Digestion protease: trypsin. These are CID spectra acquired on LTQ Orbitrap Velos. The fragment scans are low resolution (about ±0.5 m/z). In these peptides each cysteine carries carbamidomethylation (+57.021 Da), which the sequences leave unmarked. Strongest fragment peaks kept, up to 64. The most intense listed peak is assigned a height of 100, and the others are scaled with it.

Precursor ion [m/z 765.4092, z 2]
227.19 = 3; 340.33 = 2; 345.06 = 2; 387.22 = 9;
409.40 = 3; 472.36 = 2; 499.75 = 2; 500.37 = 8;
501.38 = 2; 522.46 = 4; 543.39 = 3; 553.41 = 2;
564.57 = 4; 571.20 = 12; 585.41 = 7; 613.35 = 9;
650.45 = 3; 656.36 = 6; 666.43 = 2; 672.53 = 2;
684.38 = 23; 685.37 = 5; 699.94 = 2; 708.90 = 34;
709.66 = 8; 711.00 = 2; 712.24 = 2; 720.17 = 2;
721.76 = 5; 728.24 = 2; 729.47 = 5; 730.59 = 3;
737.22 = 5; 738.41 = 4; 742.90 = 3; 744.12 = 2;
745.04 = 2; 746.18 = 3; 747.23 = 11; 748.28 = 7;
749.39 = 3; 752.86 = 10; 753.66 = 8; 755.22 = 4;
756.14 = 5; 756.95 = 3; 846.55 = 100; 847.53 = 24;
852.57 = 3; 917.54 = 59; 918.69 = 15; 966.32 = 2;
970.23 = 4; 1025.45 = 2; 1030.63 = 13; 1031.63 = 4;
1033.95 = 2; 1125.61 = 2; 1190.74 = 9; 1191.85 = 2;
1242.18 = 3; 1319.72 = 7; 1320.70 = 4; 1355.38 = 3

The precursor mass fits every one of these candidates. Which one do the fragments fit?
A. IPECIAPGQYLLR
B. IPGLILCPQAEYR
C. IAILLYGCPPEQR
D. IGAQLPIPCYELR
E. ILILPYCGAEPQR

Answer: A

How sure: 99%
Fragment matches: 846.55 -> y7, 917.54 -> y8, 708.90 -> y12²⁺, 847.53 -> y7 13C, 684.38 -> b6, 918.69 -> y8 13C, 1030.63 -> y9, 1190.74 -> y10, 613.35 -> b5, 500.37 -> b4, 585.41 -> a5, 1319.72 -> y11, 656.36 -> a6, 685.37 -> b6 13C, 1031.63 -> y9 13C, 1320.70 -> y11 13C, 1191.85 -> y10 13C, 666.43 -> b6-H2O, 340.33 -> b3, 472.36 -> a4, 501.38 -> b4 13C